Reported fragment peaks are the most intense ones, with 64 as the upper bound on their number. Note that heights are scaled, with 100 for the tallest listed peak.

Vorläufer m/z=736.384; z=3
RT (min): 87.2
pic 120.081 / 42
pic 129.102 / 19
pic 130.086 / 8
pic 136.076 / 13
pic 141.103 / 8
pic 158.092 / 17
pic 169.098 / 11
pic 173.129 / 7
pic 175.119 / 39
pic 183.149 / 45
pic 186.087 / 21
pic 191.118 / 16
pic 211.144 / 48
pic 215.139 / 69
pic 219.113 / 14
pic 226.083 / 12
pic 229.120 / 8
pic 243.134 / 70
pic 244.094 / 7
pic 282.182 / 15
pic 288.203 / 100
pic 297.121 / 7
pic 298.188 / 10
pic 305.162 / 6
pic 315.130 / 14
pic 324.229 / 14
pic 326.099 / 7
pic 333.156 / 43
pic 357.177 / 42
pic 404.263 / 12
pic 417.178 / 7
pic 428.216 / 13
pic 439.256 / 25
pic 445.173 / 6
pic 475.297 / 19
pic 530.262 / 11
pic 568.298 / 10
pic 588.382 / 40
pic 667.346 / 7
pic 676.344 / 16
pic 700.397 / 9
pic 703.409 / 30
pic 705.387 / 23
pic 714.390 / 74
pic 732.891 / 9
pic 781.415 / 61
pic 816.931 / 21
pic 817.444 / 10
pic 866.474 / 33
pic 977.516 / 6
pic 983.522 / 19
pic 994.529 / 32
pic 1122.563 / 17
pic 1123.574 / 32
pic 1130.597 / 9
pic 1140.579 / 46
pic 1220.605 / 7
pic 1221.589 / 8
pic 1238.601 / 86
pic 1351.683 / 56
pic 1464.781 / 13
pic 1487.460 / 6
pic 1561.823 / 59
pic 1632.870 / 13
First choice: LENAFAPLLDEQYDLATKR
Match probability: 0.99
Next best: n/a
Mods: none | Elemental formula: C99H155N25O32 | Matched intensity: 74% | Bond coverage: 16 of 18 | From protein: Golgi phosphoprotein 3 (GOLPH3, Q9H4A6) | Location: 249-267 | Residues whose order the peaks leave open: L1-E2, T17-K18
Fragment assignments:
imm(F)	120.081
imm(Y)	136.076
internal-AP-CO	141.103
y1-NH3	158.092
internal-AP	169.098
y1	175.119
internal-PL-CO	183.149
internal-NA	186.087
internal-AF-CO	191.118
internal-PL	211.144
a2	215.139
internal-AF	219.113
internal-EN-H2O	226.083
internal-LD	229.120
b2	243.134
internal-EN	244.094
internal-APL	282.182
internal-ENA-H2O	297.121
internal-ENA	315.130
internal-PLL	324.229
internal-NAF	333.156
b3	357.177
y3	404.263
b4	428.216
internal-PLLD	439.256
y4	475.297
internal-PLLDE	568.298
y5	588.382
y11-H2O++	667.346
y11++	676.344
y6	703.409
y12++	732.891
y13++	781.415
y14++	816.931
y7	866.474
y8-NH3	977.516
y8	994.529
y9	1123.574
y10	1238.601
y11	1351.683
y12	1464.781
y13	1561.823
y14	1632.870

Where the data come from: Derived from Homo sapiens. Conditions of this sample: clinical group: histologically normal; time: fetal; material: liver; extract: basic reversed-phase peptide fractionation; method: basic reversed-phase fractionation, LTQ Orbitrap Elite; fraction: 20. Fragmentation was carried out by HCD.